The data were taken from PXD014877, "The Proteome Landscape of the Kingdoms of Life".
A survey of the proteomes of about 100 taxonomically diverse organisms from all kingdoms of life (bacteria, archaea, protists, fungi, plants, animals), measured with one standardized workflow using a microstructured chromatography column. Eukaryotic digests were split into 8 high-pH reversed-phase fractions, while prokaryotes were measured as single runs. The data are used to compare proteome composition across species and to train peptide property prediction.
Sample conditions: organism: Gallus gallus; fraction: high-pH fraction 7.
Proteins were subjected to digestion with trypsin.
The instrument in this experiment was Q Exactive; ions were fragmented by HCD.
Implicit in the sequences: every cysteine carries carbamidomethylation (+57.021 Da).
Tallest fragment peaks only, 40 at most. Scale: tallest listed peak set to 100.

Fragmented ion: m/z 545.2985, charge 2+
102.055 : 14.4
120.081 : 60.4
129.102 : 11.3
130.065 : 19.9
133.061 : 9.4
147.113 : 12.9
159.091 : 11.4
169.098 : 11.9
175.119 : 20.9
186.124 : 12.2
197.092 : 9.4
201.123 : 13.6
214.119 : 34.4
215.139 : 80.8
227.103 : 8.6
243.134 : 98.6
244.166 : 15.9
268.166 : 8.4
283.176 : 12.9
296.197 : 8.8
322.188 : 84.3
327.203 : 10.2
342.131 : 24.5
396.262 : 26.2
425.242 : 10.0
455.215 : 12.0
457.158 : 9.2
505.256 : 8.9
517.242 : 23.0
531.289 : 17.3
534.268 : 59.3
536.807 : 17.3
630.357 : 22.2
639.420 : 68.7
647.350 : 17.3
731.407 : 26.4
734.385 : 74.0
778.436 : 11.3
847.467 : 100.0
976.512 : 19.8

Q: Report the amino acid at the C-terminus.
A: Arginine, i.e. R.

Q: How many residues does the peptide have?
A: It has 9 residues.

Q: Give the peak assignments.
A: 175.119 [y1 +R]; 322.188 [y2 +F]; 534.268 [y4 +PD]; 647.350 [y5 +L]; 734.385 [y6 +S]; 847.467 [y7 +L]; 976.512 [y8 +Q(deam)]; 243.134 [b2 +LQ(deam)]; 517.242 [y4-NH3]; 425.242 [b4-H2O]; 215.139 [a2]; 201.123 [internal-LS]; 120.081 [immonium F]

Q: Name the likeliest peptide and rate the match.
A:
1) LQ(deam)LSLPDFR [near certain]